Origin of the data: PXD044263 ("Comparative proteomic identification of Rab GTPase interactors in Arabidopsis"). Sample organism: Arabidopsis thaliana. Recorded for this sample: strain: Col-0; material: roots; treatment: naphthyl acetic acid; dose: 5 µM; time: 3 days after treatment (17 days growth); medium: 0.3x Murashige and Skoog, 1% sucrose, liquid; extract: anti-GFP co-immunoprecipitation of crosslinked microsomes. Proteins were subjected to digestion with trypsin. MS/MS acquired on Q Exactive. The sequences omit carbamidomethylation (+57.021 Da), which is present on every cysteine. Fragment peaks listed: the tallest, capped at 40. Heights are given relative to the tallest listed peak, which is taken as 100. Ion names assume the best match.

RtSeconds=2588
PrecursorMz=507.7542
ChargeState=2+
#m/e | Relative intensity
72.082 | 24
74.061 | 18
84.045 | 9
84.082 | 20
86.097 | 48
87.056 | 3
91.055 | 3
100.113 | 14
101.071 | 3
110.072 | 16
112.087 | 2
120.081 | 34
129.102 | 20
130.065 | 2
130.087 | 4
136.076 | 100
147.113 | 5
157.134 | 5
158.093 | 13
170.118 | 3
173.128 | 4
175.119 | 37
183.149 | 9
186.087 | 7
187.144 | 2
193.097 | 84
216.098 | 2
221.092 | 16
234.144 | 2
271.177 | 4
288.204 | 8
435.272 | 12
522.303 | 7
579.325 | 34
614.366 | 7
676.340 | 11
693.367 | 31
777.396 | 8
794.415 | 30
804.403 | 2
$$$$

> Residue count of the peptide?
It contains 9 residues.

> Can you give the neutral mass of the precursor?
1013.494 Da, from (m/z − 1.00728) × 2.

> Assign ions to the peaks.
175.12 is y1, 288.20 is y2, 435.27 is y3, 522.30 is y4, 579.33 is y5, 693.37 is y6, 794.42 is y7, 221.09 is b2, 158.09 is y1-NH3, 271.18 is y2-NH3, 676.34 is y6-NH3, 777.40 is y7-NH3, 193.10 is a2, 216.10 is internal TN, 74.06 is T immonium, 86.10 is L/I immonium, 87.06 is N immonium, 112.09 is R-NH3 immonium, 120.08 is F immonium, 136.08 is Y immonium

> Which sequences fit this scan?
GYTNGSFLR [confident]